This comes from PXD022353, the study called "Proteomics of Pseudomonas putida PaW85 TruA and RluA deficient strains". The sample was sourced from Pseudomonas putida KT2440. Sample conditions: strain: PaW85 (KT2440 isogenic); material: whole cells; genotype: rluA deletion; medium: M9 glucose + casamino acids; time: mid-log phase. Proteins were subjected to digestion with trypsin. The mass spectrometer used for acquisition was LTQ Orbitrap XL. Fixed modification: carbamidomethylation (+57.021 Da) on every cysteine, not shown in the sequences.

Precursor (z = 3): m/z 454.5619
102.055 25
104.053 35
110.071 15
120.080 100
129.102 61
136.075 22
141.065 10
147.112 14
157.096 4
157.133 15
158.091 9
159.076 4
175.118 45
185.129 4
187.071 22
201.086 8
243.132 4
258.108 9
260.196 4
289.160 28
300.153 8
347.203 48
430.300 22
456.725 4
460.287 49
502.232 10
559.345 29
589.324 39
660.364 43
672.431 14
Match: ADALEAMAEITAR
Match probability: 99%
Chemical formula: C56H96N16O21S | Intensity explained: 52% | Cleavages seen: 7 of 12 | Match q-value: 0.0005 | Observed mass: 1360.664 Da | Order not fixed by the main ion series: A1-D2, L4-M7, T11-A12
Assignments: 460.287 = y4, 347.203 = y3, 175.118 = y1, 660.364 = y6, 589.324 = y5, 104.053 = Imm-M, 102.055 = Imm-E, 187.071 = b2, 157.133 = internal-AL-CO, 258.108 = b3, 158.091 = y1-NH3, 201.086 = internal-EA, 300.153 = internal-DAL, 159.076 = a2, 185.129 = internal-AL, 243.132 = internal-LE